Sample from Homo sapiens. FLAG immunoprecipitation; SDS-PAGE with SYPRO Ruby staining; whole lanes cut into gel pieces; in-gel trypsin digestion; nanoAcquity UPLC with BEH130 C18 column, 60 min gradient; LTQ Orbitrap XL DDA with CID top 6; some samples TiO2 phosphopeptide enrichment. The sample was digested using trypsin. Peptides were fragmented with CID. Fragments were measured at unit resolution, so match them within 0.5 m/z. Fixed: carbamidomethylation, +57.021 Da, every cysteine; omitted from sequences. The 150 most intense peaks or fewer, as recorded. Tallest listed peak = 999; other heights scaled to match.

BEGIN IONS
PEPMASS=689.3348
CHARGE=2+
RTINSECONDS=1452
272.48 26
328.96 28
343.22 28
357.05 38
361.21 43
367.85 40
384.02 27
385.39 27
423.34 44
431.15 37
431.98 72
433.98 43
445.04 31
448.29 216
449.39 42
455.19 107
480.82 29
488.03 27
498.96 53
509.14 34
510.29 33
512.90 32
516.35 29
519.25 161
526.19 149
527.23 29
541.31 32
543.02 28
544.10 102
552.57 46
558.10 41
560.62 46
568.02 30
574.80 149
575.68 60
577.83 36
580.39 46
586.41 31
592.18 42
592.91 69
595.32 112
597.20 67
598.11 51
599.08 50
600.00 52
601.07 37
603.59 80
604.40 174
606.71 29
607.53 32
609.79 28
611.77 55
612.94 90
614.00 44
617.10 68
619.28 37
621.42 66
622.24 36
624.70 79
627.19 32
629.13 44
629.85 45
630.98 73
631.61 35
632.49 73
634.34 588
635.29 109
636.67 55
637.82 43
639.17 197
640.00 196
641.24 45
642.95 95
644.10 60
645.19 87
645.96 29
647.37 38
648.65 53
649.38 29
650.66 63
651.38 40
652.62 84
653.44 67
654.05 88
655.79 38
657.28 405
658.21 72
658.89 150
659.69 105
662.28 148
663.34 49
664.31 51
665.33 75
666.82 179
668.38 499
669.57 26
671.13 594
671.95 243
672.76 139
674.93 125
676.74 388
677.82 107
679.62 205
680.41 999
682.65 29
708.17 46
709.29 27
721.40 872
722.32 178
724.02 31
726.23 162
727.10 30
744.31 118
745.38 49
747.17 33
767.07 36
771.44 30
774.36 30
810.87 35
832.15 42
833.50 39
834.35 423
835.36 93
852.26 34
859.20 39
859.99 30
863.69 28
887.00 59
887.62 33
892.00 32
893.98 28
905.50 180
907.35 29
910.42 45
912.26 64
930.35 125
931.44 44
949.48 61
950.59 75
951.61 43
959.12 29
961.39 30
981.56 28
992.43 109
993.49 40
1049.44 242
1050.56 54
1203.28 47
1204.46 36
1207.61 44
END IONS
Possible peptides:
* VASAGSAISN[Deamidated]ASGER, probability 0.99
Error: +1.3 ppm | Matched intensity: 40% | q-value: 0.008 | Order not fixed by the main ion series: V1-A2, S3-A4, S12-R15
Assignments:
y(4) 448.29
y(4) iso1 449.39
b(6)-H2O 455.19
y(5) 519.25
b(7)-H2O 526.19
b(7)-H2O iso1 527.23
b(7) 544.10
y(13)++ 604.40
y(6) 634.34
y(6) iso1 635.29
b(8) 657.28
b(8) iso1 658.21
precursor-H2O++ 680.41
y(7) 721.40
y(7) iso1 722.32
b(9) 744.31
b(9) iso1 745.38
y(8) 834.35
y(8) iso1 835.36
y(9) 905.50
b(11) 930.35
b(11) iso1 931.44
y(10) 992.43
y(10) iso1 993.49
y(11) 1049.44
y(11) iso1 1050.56
y(13) 1207.61